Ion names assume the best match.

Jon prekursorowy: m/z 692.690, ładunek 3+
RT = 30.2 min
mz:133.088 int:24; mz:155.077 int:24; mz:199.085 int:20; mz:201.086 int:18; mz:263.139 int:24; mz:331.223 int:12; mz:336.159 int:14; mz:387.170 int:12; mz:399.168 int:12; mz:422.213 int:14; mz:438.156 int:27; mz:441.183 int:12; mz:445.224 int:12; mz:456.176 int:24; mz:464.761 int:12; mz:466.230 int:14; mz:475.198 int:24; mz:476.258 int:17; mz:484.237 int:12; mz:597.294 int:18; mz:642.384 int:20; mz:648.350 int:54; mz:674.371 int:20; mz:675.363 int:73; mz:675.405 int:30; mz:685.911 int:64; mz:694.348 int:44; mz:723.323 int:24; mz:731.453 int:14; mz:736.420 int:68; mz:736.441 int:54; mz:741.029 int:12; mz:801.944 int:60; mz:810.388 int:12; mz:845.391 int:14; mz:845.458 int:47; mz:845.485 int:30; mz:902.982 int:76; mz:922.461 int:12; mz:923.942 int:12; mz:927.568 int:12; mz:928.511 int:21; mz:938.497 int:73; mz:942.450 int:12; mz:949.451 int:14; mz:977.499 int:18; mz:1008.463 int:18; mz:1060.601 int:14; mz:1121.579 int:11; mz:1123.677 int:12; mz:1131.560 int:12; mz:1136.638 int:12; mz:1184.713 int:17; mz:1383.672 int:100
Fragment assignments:
mz,ion
927.568,y9
1184.713,y11 +TR
642.384,y12^2 +V
685.911,y13^2 +S
736.420,y14^2 +T
801.944,y15^2 +M
845.458,y16^2 +S
902.982,y17^2 +D
938.497,y18^2 +A
201.086,b2 +EA
456.176,b5-H2O
Call: EAADSMTSVTRPVAIALDTK, probability 90%
Calculated mass: 2075.0569 Da; Share of listed intensity explained: 33%; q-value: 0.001; Measured neutral mass: 2075.048 Da; Stretches of unproven order: E1-A2, T10-R11, P12-K20

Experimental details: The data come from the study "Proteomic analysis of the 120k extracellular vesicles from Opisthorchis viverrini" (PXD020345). The sample was taken from Opisthorchis viverrini. Sample details: material: 120k extracellular vesicles from adult worm excretory/secretory products; medium: RPMI 1640 with 1% glucose; extract: surface peptides (trypsin shaving). Proteins were cut into peptides with trypsin. The experiment used TripleTOF 6600 as its mass spectrometer.